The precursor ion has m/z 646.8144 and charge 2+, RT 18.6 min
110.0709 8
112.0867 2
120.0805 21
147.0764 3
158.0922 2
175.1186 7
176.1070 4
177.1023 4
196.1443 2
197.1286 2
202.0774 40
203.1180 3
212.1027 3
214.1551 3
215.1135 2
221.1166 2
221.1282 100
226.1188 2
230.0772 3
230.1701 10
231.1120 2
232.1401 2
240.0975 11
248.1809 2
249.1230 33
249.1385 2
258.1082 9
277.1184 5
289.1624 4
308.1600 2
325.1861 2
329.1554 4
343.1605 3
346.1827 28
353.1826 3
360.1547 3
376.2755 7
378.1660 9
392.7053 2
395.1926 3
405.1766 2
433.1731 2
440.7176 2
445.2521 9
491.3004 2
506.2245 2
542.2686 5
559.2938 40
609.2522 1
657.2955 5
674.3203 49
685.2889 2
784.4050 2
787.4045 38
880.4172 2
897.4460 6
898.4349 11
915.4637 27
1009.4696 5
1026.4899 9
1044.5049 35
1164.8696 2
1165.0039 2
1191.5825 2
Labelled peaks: 175.1186 -> y1 +R | 232.1401 -> y2 +G | 289.1624 -> y3 +G | 346.1827 -> y4 +G | 445.2521 -> y5 +V | 559.2938 -> y6 +N | 674.3203 -> y7 +D | 787.4045 -> y8 +I | 915.4637 -> y9 +Q | 1044.5049 -> y10 +E | 1191.5825 -> y11 +F | 249.1230 -> b2 +TF | 378.1660 -> b3 +E | 506.2245 -> b4 +Q | 158.0922 -> y1-NH3 | 215.1135 -> y2-NH3 | 329.1554 -> y4-NH3 | 542.2686 -> y6-NH3 | 657.2955 -> y7-NH3 | 897.4460 -> y9-H2O | 898.4349 -> y9-NH3 | 1026.4899 -> y10-H2O | 231.1120 -> b2-H2O | 360.1547 -> b3-H2O | 221.1282 -> a2 | 230.0772 -> internal DN | 240.0975 -> internal EQ-H2O | 258.1082 -> internal EQ | 277.1184 -> internal FE | 343.1605 -> internal IDN | 405.1766 -> internal FEQ | 112.0867 -> R-NH3 immonium | 120.0805 -> F immonium
Matches:
* TFEQIDNVGGGR: very high, 99%
Modifications: none
Chemical formula: C54H85N17O20
Mass error: -1.1 ppm
Backbone bonds with an ion: 11 of 11
From protein: Signal peptide peptidase SppA (sppA, A0A411DK62)
Position in protein: 474-485
Measured neutral mass: 1291.614 Da

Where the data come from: The sample is from Chryseobacterium sp. P567. The sample: strain: WX1; material: cells; time: 24 h; medium: doxycycline degradation medium. The proteins were cleaved with trypsin. Instrument: Orbitrap Exploris 480 (fragmentation by HCD).